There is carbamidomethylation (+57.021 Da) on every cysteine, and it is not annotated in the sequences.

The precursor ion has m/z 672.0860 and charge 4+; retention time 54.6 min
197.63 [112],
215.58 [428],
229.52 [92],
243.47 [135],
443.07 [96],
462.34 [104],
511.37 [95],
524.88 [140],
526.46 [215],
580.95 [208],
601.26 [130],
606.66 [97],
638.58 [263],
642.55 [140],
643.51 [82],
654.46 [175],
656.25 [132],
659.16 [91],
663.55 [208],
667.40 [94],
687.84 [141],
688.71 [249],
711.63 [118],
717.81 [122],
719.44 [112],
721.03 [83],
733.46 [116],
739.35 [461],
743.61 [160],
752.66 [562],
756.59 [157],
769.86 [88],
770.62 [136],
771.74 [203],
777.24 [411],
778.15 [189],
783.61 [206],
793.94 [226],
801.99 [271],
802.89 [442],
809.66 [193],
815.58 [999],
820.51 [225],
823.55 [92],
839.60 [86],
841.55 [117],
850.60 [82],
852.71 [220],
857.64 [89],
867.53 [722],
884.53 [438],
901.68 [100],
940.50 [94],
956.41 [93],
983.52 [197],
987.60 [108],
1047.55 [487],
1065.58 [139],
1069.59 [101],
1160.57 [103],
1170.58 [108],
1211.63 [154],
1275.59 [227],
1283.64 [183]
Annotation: 526.46 y4, 654.46 y5, 783.61 y6, 884.53 y7, 1047.55 y8, 1160.57 y9, 580.95 y9^2, 1275.59 y10, 638.58 y10^2, 687.84 y11^2, 752.66 y12^2, 801.99 y13^2, 852.71 y14^2, 601.26 y15^3, 739.35 y19^3, 721.03 b19^3, 1065.58 b10-H2O, 743.61 y12-H2O^2 or a7, 867.53 b8-H2O or y7-NH3
Sequence: EILDSRGNPTVEVDLYTEKGM[+15.9949]FR (99%)
PTMs: oxidation on M21; Formula: C116H185N31O40S; Calculated monoisotopic mass: 2684.3116 Da; Bond coverage: 13 of 22; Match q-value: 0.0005; Organism: Pogona vitticeps; Residues the ladder does not order: E1-D4, S5-N8, G20-R23

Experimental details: Material from Pogona vitticeps was analysed. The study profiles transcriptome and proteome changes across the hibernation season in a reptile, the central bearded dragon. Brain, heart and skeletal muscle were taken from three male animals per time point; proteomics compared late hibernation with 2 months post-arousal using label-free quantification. Tissue homogenized in RIPA buffer with protease inhibitors, trypsin digestion, nanoLC C18 60 min gradient, Orbitrap Fusion Lumos positive DDA, HCD with ion-trap MS2, label-free quantification, Mascot search. For digestion, trypsin was used. MS/MS acquired on Orbitrap Fusion Lumos. Fragment masses are of low resolution, good to about 0.5 m/z.